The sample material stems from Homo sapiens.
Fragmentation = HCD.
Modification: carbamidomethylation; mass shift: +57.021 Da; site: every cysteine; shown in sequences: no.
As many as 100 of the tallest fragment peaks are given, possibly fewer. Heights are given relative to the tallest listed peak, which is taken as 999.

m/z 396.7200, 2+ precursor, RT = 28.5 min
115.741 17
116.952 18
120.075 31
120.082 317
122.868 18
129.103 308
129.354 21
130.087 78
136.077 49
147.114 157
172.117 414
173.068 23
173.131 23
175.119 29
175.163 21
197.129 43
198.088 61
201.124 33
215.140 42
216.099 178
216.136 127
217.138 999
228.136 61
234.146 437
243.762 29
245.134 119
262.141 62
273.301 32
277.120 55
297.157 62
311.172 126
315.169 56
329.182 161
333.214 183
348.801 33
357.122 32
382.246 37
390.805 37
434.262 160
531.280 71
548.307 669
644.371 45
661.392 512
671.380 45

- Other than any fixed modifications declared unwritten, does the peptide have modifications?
  No reportable modification.

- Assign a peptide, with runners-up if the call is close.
  MLNTVSK
Conf.: 0.99

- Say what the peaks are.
  217.138 a2; 548.307 y5; 661.392 y6; 234.146 y2; 129.103 y1-H2O; 333.214 y3; 216.099 int. NT; 329.182 int. LNT; 434.262 y4; 147.114 y1; 216.136 y2-H2O; 311.172 int. LNT-H2O; 245.134 b2; 130.087 y1-NH3; 531.280 y5-NH3; 297.157 int. NTV-H2O; 198.088 int. NT-H2O; 228.136 int. LN; 315.169 int. NTV; 644.371 y6-NH3; 201.124 int. TV; 173.131 int. TV-CO

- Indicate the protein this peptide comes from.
  Endophilin-A2 (SH3GL1, Q99961), residues 70 to 76 (other genes whose proteins hold it: 1).